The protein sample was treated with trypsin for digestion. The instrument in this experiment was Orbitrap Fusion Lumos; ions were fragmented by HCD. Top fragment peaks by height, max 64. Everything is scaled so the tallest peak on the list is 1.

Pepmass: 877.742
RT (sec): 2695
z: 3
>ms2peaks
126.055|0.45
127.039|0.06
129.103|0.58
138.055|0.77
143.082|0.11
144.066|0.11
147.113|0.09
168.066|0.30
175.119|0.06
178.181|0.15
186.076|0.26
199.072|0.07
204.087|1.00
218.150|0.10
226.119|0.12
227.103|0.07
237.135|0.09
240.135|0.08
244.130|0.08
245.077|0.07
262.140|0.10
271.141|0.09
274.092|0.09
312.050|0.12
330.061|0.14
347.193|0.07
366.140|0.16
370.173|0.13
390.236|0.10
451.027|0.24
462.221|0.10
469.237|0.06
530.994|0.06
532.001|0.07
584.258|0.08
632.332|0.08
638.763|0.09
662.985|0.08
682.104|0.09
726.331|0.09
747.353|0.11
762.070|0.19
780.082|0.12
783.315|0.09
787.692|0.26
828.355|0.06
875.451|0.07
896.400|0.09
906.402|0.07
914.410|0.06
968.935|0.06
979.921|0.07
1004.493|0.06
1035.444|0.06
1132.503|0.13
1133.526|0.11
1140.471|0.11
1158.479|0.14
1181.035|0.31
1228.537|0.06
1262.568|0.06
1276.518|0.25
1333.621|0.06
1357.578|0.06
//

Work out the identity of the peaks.
y1-18 129.10 | b2 143.08 | y1 147.11 | y2 218.15 | b3 271.14 | y3 347.19 | y4 462.22 | y6 632.33 | y7 747.35 | y22^3 787.69 | y8 875.45 | y18^2 968.94 | y9 1004.49 | y21^2 1132.50 | y10 1133.53 | y22^2 1181.04 | y11 1262.57 | y12 1333.62

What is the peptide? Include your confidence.
AAQPPTETAESSQAEEEKDAVDEAK
Conf.: 99%
Alternative assignments: n/a